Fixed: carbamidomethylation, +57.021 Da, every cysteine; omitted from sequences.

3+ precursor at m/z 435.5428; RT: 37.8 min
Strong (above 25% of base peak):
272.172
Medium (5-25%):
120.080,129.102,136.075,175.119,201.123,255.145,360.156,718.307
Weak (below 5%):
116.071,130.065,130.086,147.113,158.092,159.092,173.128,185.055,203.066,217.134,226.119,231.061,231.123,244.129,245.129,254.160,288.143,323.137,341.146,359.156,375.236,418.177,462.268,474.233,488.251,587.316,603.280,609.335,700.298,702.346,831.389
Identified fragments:
ion	m/z
y2	272.172
y1	175.119
int PFD	360.156
b6	718.307
imm F	120.080
int LS	201.123
y2-NH3	255.145
y4	474.233
a2	203.066
int DKPF	488.251
int PF-CO	217.134
b5	603.280
int PF	245.129
y2-H2O	254.160
b3-H2O	341.146
y1-NH3	158.092
b6-H2O	700.298
y5	587.316
b7	831.389
b3	359.156
y6	702.346
int LS-CO	173.128
b2	231.061
int DK	244.129
Putative peptide: DDKPFDLSDPR 99%
Modifications: none
Calculated mass: 1303.6044 Da
Error: +1.6 ppm
Intensity explained: 79%
From protein: Neural cell adhesion molecule L1-like protein (Chl1, P70232)
Protein's organism: Mus musculus
Order not fixed by the main ion series: P4-F5, S8-D9

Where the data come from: Organism(s): Mus musculus. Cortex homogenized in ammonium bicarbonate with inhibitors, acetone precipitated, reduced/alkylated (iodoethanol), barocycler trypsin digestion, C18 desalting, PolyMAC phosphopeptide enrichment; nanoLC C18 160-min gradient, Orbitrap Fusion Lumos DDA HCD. The sample: strain: C57; material: sensorimotor cortex homogenate; treatment: alpha-synuclein preformed fibrils; time: 3 months post-injection; extract: phosphopeptide enrichment (PolyMAC). For digestion, trypsin was used. Fragment spectra were generated by HCD and measured on Orbitrap Fusion Lumos.